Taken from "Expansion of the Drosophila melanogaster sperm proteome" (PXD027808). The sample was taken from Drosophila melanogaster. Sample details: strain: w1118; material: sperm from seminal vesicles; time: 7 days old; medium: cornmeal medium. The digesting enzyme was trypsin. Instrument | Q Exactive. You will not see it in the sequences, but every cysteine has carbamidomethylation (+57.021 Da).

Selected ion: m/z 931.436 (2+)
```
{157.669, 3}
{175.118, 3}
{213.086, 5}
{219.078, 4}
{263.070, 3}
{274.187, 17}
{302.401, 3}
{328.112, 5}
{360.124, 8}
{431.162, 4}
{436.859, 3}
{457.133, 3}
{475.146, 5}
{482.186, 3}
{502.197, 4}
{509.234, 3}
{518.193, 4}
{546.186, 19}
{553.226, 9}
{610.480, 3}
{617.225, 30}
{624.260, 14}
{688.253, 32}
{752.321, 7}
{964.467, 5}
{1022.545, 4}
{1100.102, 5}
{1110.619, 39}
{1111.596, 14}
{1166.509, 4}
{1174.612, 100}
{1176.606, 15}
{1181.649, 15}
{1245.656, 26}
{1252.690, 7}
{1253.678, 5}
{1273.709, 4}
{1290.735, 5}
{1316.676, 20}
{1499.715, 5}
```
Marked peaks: 175.118 (y1 +R), 274.187 (y2 +V), 752.321 (y6), 964.467 (y8 +LV), 1174.612 (y10 +PI), 1245.656 (y11 +A), 1316.676 (y12 +A), 213.086 (b2 +DP), 328.112 (b3 +D), 475.146 (b4 +M(ox)), 546.186 (b5 +A), 617.225 (b6 +A), 688.253 (b7 +A), 1110.619 (y10-64), 1181.649 (y11-64), 1252.690 (y12-64), 457.133 (b4-18), 482.186 (b5-64), 553.226 (b6-64), 624.260 (b7-64), 518.193 (a5), 219.078 (internal M(ox)A), 263.070 (internal DM(ox)), 360.124 (internal PDM(ox)), 502.197 (internal PDM(ox)AA)
Sequence: DPDM(ox)AAAPILVM(ox)ESDVR
P(correct): 99%
Modifications: oxidation on M4 and oxidation on M12
Molecular formula: C77H128N20O29S2
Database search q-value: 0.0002
Order not shown by the fragments: D1-P2, P8-I9, L10-V11, M12-D15